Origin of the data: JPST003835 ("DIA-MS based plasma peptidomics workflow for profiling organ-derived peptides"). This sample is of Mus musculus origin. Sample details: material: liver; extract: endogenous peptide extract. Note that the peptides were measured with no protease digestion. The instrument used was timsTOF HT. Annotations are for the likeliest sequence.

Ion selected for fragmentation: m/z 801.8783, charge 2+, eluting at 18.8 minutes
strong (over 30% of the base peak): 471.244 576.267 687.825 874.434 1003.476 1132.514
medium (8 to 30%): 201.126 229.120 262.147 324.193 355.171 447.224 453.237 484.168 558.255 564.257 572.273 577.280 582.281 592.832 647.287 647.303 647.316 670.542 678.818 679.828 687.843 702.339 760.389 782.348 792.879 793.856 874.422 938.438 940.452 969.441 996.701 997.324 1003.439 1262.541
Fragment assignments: 447.224 [y4+] | 576.267 [y5+] | 647.303 [y6+] | 760.389 [y7+] | 874.422 [y8+] | 1003.476 [y9+] | 1132.514 [y10+] | 687.825 [y12++] | 229.120 [b2+] | 471.244 [b4+] | 558.255 [y5-H2O+] | 678.818 [y12-H2O++] | 324.193 [b3-H2O+] | 453.237 [b4-H2O+] | 582.281 [b5-H2O+] | 938.438 [b8-H2O+] | 201.126 [a2+] | 792.879 [p-H2O++]
Top candidate: EVLEEENLAENADK (near certain)
Modified residues: none
Calculated monoisotopic mass: 1601.7421 Da
Mass error: -0.0 ppm
Protein: Ornithine aminotransferase, mitochondrial (Oat, P29758)
Precursor neutral mass: 1601.742 Da